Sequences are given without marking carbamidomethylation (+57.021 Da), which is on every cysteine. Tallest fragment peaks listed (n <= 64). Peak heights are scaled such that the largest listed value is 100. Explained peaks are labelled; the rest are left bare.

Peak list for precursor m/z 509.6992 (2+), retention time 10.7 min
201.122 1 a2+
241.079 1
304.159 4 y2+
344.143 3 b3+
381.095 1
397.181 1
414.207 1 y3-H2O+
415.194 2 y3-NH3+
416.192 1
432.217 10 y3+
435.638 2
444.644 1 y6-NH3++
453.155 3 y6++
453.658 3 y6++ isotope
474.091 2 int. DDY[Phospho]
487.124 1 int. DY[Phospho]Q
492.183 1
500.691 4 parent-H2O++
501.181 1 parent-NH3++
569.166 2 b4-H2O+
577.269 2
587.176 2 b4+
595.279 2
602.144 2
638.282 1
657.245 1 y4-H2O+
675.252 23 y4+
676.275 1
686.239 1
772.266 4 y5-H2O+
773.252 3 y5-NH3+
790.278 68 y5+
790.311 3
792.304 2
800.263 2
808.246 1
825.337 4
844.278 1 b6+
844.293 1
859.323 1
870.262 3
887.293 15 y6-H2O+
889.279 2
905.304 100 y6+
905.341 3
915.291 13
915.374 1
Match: LDDY[Phospho]QER (0.99)
Modifications: phosphorylation on Y4
Calculated mass: 1017.3805 Da
Backbone bonds with an ion: 6 of 6
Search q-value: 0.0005
Protein match: Caprin-1 (CAPRIN1, Q14444)
Location: 75-81
Protein's organism: Homo sapiens
Precursor neutral mass: 1017.384 Da
Stretches of unproven order: none

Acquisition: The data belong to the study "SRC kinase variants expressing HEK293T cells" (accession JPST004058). This one is from Homo sapiens. Digested with trypsin.